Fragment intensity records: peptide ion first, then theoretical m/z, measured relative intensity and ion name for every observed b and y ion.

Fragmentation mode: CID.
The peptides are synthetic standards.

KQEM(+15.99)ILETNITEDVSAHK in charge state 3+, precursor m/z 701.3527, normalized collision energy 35
221.624 3 y4++
257.161 19 b2
267.123 6 b4++
271.158 12 y5++
284.172 29 y2
323.665 30 b5++
355.209 49 y3
380.207 21 b6++
386.203 44 b3
393.193 27 y7++
442.241 134 y4
443.717 185 y8++
444.728 35 b7++
495.252 68 b8++
500.259 108 y9++
533.239 46 b4
541.309 155 y5
552.274 175 b9++
557.280 61 y10++
607.804 131 y11++
608.816 230 b10++
646.323 186 b5
656.336 301 y6
659.340 351 b11++
672.326 212 y12++
723.861 35 b12++
728.868 94 y13++
759.407 215 b6
781.374 82 b13++
785.379 408 y7
785.410 408 y14++
830.909 77 b14++
858.927 50 y15++
874.425 48 b15++
886.427 999 y8
888.450 229 b7
923.449 120 y16++
978.473 267 b17++
987.478 325 y17++
989.497 112 b8
999.511 148 y9
1103.540 274 b9
1113.553 45 y10
1214.601 40 y11
1216.624 87 b10
1317.672 19 b11
1343.644 19 y12
1446.714 7 b12
1456.728 3 y13
1561.741 2 b13
1660.810 2 b14

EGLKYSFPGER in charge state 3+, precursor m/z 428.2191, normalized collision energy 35
175.119 8 y1
187.071 1 b2
229.622 999 y4++
296.160 1 b5++
300.155 2 b3
303.156 49 y5++
304.162 11 y2
339.676 1 b6++
346.672 3 y6++
361.183 128 y3
413.211 80 b7++
428.250 1 b4
458.236 902 y4
461.737 4 b8++
490.248 2 b9++
492.251 13 y8++
548.793 6 y9++
554.769 2 b10++
577.304 5 y10++
591.314 2 b5
605.304 21 y5
678.346 6 b6
692.336 5 y6
825.414 40 b7
855.400 1 y7

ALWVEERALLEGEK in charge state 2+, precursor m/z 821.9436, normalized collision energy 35
276.155 21 y2
333.177 515 y3
371.208 161 b3
380.216 1 y7++
442.735 40 b7++
458.267 25 y8++
462.219 257 y4
470.276 61 b4
478.253 8 b8++
522.788 50 y9++
534.795 13 b9++
575.304 408 y5
587.309 62 y10++
591.338 8 b10++
599.319 74 b5
636.843 175 y11++
655.859 13 b11++
684.370 11 b12++
688.388 125 y6
728.361 58 b6
729.883 938 y12++
748.891 12 b13++
759.425 184 y7
786.425 136 y13++
884.462 207 b7
915.526 288 y8
955.500 219 b8
1044.568 410 y9
1068.584 604 b9
1173.611 366 y10
1181.668 686 b10
1272.679 211 y11
1310.710 999 b11
1367.732 172 b12
1458.759 92 y12
1496.774 440 b13